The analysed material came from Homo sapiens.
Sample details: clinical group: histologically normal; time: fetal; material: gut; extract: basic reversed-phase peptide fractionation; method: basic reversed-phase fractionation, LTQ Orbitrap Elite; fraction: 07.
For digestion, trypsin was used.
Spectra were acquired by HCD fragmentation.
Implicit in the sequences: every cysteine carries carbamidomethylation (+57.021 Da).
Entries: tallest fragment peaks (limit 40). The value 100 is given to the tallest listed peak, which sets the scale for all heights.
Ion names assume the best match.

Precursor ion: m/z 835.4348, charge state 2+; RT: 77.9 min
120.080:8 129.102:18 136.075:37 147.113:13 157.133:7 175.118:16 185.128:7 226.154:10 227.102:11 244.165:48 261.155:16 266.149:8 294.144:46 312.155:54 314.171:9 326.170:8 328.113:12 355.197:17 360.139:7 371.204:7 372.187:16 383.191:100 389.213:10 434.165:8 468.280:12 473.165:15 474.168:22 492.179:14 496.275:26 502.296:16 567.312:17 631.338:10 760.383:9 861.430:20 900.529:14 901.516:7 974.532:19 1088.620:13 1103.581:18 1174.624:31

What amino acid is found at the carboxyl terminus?
Lysine, K.

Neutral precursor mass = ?
Result 1668.855 Da; calc: (m/z − 1.00728) × 2.

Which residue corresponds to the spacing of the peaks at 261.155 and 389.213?
Observed 128.058, residue mass 128.059, matched to glutamine (Q).

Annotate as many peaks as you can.
147.11 y1 | 261.16 y2 | 389.21 y3 | 502.30 y4 | 631.34 y5 | 760.38 y6 | 861.43 y7 | 312.16 b3 | 383.19 b4 | 496.28 b5 | 567.31 b6 | 129.10 y1-H2O | 371.20 y3-H2O | 372.19 y3-NH3 | 294.14 b3-H2O | 355.20 a4 | 468.28 a5 | 157.13 internal-AI-CO | 185.13 internal-AI | 314.17 internal-IAE | 360.14 internal-TEE

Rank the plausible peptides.
#1 [Gln->pyro-Glu]-QTVAIAELTEELQNK | firm

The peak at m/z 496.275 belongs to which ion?
The annotation at m/z 496.275 is b5, which stands for the first 5 residues (QTVAI), charge 1+.